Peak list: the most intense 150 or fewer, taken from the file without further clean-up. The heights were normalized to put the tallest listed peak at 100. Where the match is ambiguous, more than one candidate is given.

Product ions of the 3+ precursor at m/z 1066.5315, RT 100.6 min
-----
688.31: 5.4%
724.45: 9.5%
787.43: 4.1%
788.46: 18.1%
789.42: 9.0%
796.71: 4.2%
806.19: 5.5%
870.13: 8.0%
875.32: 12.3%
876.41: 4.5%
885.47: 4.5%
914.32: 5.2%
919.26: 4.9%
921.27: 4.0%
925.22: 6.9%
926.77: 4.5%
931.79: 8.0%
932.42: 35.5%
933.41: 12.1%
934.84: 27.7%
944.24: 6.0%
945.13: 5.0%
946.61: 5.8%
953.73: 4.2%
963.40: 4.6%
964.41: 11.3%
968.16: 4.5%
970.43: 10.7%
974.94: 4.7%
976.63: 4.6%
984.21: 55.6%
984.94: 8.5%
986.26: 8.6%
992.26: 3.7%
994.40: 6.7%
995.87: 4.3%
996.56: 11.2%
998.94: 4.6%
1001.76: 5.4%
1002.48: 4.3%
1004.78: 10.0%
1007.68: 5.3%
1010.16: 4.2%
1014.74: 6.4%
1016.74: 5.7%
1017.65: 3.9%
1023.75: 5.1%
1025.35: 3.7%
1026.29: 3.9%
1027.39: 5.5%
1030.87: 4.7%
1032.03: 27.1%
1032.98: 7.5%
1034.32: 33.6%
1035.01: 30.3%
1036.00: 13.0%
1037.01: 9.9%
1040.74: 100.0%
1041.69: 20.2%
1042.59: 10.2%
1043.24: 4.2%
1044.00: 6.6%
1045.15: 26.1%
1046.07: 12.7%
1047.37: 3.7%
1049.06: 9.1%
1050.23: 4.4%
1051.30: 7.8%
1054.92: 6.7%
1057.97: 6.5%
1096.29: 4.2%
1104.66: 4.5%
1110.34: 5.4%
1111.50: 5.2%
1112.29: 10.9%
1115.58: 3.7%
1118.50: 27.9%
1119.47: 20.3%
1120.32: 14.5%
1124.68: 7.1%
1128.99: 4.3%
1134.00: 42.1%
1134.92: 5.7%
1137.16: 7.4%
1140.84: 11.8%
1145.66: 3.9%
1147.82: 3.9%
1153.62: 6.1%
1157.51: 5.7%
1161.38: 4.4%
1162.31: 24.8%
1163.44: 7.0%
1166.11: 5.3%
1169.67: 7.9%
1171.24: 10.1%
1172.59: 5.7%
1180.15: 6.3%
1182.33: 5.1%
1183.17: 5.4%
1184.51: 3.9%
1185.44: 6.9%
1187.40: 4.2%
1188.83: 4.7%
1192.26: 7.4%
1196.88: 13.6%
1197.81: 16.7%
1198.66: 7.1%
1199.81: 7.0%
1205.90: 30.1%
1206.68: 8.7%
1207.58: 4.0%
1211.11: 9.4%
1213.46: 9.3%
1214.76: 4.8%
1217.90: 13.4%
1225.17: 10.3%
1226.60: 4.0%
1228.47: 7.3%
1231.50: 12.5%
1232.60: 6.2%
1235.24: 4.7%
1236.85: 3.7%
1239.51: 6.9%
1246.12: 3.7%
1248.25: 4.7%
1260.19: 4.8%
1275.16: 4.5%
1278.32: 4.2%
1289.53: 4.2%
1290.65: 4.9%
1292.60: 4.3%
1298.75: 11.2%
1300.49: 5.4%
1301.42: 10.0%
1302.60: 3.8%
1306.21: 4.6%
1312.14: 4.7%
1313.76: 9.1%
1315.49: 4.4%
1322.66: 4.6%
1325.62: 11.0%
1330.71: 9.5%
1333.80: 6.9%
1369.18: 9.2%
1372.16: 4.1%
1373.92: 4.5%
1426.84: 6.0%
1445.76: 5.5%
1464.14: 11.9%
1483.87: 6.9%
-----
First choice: [TMT6plex]-FSSHVGGTLGQFYQEVLWGSPAASDDGR
Reliability: 0.99
Modified residues: a TMT 6/10/11-plex tag on the N-terminus; Chemical formula: C140[13C]4H210N37[15N]O45; Monoisotopic mass: 3196.5417 Da; Mass error: +9.7 ppm; Intensity explained: 35%; Bond coverage: 14 of 27; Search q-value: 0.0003; From protein: Inter-alpha-trypsin inhibitor heavy chain H4 (ITIH4, Q14624); Residues: 867-894; Organism: Homo sapiens; Neutral mass: 3196.573 Da
Ion assignments: 1040.74 b17^2+ | 984.21 b16^2+ | 1134.00 b18^2+ | 932.42 y10 | 1205.90 b20^2+ or y23^2+ | 1118.50 y11 | 934.84 b15^2+ | 1162.31 b19^2+ | 1119.47 y11 13C | 788.46 y8 | 1231.50 y12 | 875.32 y9 | 933.41 y10 13C | 1325.62 b23^2+ | 724.45 b12^2+ | 1330.71 y13 | 1369.18 b24^2+ | 789.42 y8 13C | 1232.60 y12 13C | 1172.59 b10 | 688.31 b4 | 876.41 y9 13C | 1002.48 b8 | 787.43 b5 | 1115.58 b9

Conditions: Material from Homo sapiens was analysed. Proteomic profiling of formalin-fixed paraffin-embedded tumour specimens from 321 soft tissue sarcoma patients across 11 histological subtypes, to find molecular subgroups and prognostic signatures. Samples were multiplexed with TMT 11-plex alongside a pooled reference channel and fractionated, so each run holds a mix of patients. Sample details: material: formalin-fixed paraffin-embedded tumour tissue; clinical group: soft tissue sarcoma; mixed: 10 sarcoma patient samples plus pooled reference; fraction: high-pH fraction 04. Protease used: trypsin. Instrument and fragmentation method: Orbitrap Fusion Lumos, CID. MS2 resolution: low (0.5 m/z tolerance).